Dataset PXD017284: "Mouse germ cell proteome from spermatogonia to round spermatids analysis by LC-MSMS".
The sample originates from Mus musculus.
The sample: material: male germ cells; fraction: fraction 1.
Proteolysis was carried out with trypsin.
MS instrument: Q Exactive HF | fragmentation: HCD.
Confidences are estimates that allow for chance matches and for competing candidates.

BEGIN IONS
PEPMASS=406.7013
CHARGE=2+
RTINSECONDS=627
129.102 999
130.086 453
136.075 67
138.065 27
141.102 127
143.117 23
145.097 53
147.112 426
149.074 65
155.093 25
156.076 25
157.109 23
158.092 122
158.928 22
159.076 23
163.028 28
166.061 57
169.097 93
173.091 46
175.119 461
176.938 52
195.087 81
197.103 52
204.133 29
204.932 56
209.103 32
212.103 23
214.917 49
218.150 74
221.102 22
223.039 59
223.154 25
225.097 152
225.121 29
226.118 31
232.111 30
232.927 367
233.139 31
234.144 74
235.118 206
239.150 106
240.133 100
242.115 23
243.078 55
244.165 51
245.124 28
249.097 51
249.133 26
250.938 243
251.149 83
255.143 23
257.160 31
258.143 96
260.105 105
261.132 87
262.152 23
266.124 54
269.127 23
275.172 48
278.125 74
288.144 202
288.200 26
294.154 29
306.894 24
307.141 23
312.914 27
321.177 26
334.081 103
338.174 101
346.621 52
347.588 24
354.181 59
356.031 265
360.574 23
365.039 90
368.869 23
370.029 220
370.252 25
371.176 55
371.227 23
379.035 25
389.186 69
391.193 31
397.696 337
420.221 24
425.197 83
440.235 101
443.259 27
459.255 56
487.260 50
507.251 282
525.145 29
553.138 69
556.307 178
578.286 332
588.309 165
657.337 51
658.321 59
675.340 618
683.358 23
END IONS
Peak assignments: {"y1 +R": 175.119, "y2 +S": 262.152, "y4 +AS": 420.221, "y5 +S": 507.251, "y6 +A": 578.286, "y7 +P": 675.340, "y7^2+": 338.174, "b2 +HP": 235.118, "y1-H2O": 157.109, "y1-NH3": 158.092, "y2-NH3": 245.124, "b3-H2O": 288.144, "precursor-H2O^2+": 397.696}
Top candidate: HPASASSR
Estimated probability: 99%
Runners-up: none
Mods: none
Elemental formula: C32H53N13O12
Bond coverage: 6 of 7
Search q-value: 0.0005
Source protein: Nucleolar complex protein 4 homolog (Noc4l, Q8BHY2)
Protein positions: 4-11
Stretches of unproven order: A5-S6